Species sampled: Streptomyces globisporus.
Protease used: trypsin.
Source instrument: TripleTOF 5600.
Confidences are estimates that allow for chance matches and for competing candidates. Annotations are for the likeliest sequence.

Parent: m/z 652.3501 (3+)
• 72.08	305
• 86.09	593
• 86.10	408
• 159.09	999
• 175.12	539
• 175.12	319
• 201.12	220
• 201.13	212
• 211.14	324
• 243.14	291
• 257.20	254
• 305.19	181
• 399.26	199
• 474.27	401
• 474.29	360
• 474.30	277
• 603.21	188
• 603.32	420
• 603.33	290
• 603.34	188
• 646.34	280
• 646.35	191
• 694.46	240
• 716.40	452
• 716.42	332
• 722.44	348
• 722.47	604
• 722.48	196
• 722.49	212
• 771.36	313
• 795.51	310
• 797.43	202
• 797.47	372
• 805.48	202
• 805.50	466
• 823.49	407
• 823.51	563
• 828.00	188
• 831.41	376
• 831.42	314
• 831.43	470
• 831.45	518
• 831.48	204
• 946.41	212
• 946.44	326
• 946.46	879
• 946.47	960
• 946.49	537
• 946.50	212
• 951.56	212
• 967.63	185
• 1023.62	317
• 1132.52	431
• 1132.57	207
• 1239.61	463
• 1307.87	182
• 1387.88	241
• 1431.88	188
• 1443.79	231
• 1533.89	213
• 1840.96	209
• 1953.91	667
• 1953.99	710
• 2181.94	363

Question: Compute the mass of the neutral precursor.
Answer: 1954.028 Da = 3 × (m/z − 1.00728).

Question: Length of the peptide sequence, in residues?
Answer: Residue count: 15.

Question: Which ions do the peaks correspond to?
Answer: 86.10 (immonium L/I), 159.09 (immonium W), 175.12 (y(1)), 243.14 (b(2)), 305.19 (b(5)(2+)), 474.29 (y(3)), 603.33 (y(4)), 646.35 (parent-H2O(3+)), 716.40 (y(5)), 722.47 (b(6)), 805.50 (b(7)-H2O), 823.51 (b(7)), 831.43 (y(6)), 946.46 (y(7)), 1132.52 (y(8)), 1239.61 (b(10))

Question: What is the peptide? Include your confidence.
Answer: IERLPLTWDDLEWIR, probability 99%

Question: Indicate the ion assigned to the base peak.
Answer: The peak at m/z 159.09 comes from immonium W, that is, the immonium ion of tryptophan.